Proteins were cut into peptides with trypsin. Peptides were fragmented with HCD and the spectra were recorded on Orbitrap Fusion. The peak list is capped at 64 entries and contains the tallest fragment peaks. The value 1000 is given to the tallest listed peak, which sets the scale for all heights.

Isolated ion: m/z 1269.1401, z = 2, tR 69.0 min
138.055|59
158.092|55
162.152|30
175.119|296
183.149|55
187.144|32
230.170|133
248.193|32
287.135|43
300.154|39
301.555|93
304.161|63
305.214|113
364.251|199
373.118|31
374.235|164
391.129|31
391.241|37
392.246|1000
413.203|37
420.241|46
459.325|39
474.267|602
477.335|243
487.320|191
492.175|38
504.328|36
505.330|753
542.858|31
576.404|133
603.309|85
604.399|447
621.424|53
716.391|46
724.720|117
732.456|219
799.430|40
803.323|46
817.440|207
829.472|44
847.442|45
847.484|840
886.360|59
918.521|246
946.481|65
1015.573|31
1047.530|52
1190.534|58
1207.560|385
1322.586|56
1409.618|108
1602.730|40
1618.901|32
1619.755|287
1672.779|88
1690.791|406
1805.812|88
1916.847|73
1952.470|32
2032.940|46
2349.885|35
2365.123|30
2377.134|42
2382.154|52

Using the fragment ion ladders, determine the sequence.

Neutral mass 2536.266 Da (precursor m/z 1269.1401, 2+).

y ladder (C-terminus first), start = water + proton (19.018):
y1 175.119: +156.101 = R
y2 304.161: +129.042 = E
y4 474.267: +170.106 = a gap that fits A + V, or G + L/I (order open)
y5 603.309: +129.042 = E
y6 716.391: +113.082 = L/I
y7 817.440: +101.049 = T
y8 946.481: +129.041 = E
y9 1047.530: +101.049 = T
y10 1207.560: +160.030 = C(+57.02)
y11 1322.586: +115.026 = D
y12 1409.618: +87.032 = S
y14 1619.755: +210.137 = a gap that fits L/I + P (order open)
y15 1690.791: +71.036 = A
y16 1805.812: +115.021 = D
y18 2032.940: +227.128 = a gap that fits A + R, or L/I + N, or Q + V (order open)
Last y ion to MH+: 504.33 = a gap that fits L/I + S, or T + V, after taking off the terminal +304.21 (order open)

b series | from N-terminus | start H+ (1.007):
b1 392.246: +391.239 = S with the terminal +304.21
b2 505.330: +113.084 = L/I
b3 604.399: +99.069 = V
b4 732.456: +128.057 = Q
b5 847.484: +115.028 = D
b6 918.521: +71.037 = A
b7 1015.573: +97.052 = P

b 1015.573 plus y 1409.618 differs from the neutral mass plus two protons by 113.09 = L/I

Result: [TMTpro]-SLVQDAPLSDC[Carbamidomethyl]TETLE<gap 170.106>ER, incomplete where a mass is shown. Any L could be I.

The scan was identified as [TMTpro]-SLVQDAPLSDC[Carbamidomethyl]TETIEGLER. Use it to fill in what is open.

The gap of 170.106 is GL, calculated 170.106.
Peptide mass: 2536.265 Da (calculated).

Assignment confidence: 0.99
Ions assigned: 392.246: b1; 847.484: b5; 505.330: b2; 474.267: y4; 604.399: b3; 1690.791: y15; 1207.560: y10; 175.119: y1; 1619.755: y14; 918.521: b6; 477.335: a2; 732.456: b4; 817.440: y7; 364.251: a1; 487.320: b2-18; 576.404: a3; 305.214: tag ion; 1409.618: y12; 1805.812: y16; 1672.779: y15-18; 603.309: y5; 1916.847: y17-17; 946.481: y8; 304.161: y2; 1190.534: y10-17; 1322.586: y11; 158.092: y1-17; 1047.530: y9; 716.391: y6; 2032.940: y18; 829.472: b5-18; 287.135: y2-17; 1602.730: y14-17; 799.430: y7-18; 300.154: int IEG; 492.175: int C[Carbamidomethyl]TET; 413.203: int PLSD; 373.118: int C[Carbamidomethyl]TE-18; 391.129: int C[Carbamidomethyl]TE; 1015.573: b7